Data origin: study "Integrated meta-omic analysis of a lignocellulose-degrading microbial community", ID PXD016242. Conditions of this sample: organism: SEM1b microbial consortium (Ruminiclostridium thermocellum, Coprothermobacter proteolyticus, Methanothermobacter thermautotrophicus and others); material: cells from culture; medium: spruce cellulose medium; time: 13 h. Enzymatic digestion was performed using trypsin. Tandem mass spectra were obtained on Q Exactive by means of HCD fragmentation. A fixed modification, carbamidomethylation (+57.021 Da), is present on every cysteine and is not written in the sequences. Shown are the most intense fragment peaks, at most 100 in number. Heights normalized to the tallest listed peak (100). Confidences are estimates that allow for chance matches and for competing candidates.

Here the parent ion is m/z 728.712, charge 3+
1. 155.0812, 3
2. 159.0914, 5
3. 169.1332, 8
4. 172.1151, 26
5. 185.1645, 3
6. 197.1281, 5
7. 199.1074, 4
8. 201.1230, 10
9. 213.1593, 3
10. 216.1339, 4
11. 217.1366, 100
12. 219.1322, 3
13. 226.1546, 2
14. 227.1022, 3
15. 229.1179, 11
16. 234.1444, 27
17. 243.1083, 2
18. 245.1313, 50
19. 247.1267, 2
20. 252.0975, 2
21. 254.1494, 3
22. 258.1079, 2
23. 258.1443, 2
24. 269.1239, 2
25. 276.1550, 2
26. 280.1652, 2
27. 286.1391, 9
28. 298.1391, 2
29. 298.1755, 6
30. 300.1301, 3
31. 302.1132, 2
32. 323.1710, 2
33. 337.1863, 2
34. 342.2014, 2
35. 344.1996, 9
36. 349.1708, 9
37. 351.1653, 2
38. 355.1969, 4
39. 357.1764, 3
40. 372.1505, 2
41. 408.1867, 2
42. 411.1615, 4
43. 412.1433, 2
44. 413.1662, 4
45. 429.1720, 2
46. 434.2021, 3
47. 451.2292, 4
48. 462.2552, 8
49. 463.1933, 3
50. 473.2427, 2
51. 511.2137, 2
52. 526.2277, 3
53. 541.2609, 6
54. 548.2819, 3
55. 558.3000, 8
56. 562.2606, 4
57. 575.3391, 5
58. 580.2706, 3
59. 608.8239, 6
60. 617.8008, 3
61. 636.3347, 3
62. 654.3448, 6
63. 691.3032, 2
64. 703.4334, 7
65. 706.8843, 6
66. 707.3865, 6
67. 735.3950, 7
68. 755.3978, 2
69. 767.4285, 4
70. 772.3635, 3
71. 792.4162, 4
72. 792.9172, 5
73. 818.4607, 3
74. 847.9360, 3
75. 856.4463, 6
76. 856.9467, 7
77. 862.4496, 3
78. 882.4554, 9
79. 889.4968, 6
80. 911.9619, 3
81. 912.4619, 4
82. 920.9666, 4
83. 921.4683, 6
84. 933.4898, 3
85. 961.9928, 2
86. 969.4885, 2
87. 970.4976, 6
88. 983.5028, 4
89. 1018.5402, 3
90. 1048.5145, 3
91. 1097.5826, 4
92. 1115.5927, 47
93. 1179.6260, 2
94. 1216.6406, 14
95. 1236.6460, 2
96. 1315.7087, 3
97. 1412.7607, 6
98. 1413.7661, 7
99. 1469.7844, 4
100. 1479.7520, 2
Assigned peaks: 234.1444 y2 +SK | 349.1708 y3 +D | 462.2552 y4 +L | 575.3391 y5 +I | 703.4334 y6 +K | 818.4607 y7 +D | 889.4968 y8 +A | 1018.5402 y9 +E | 1115.5927 y10 +P | 558.3000 y10 2+ | 1216.6406 y11 +T | 608.8239 y11 2+ | 1315.7087 y12 +V | 1412.7607 y13 +P | 706.8843 y13 2+ | 1469.7844 y14 +G | 735.3950 y14 2+ | 792.4162 y15 2+ +N | 856.4463 y17 2+ +GA | 920.9666 y18 2+ +E | 970.4976 y19 2+ +V | 245.1313 b2 +MI | 344.1996 b3 +V | 473.2427 b4 +E | 772.3635 b8 | 216.1339 y2-H2O | 1097.5826 y10-H2O | 847.9360 y17-NH3 2+ | 911.9619 y18-H2O 2+ | 912.4619 y18-NH3 2+ | 961.9928 y19-NH3 2+ | 217.1366 a2 | 155.0812 int. GP | 169.1332 int. PV-CO | 185.1645 int. IV-CO | 197.1281 int. PV | 199.1074 int. TP | 201.1230 int. VT | 213.1593 int. IV | 227.1022 int. PE | 229.1179 int. VE | 243.1083 int. GAN | 254.1494 int. GPV | 258.1079 int. EGA | 269.1239 int. NGP | 280.1652 int. PVT-H2O | 286.1391 int. VEG | 298.1391 int. PEA | 298.1755 int. PVT | 300.1301 int. GANG | 342.2014 int. IVE | 355.1969 int. GPVT | 357.1764 int. VEGA | 372.1505 int. EGAN | 413.1662 int. PEAD | 541.2609 int. PEADK | 654.3448 int. PEADKI | 707.3865 y13 2+ isotope | 792.9172 y15 2+ isotope | 856.9467 y17 2+ isotope | 921.4683 y18 2+ isotope | 1413.7661 y13 isotope
First choice: MIVEGANGPVTPEADKILDSK
Probability: 0.99
Alternative assignments: none found
Modified residues: none
Share of listed intensity explained: 79%
Taxon: Coprothermobacter proteolyticus
Observed mass: 2183.114 Da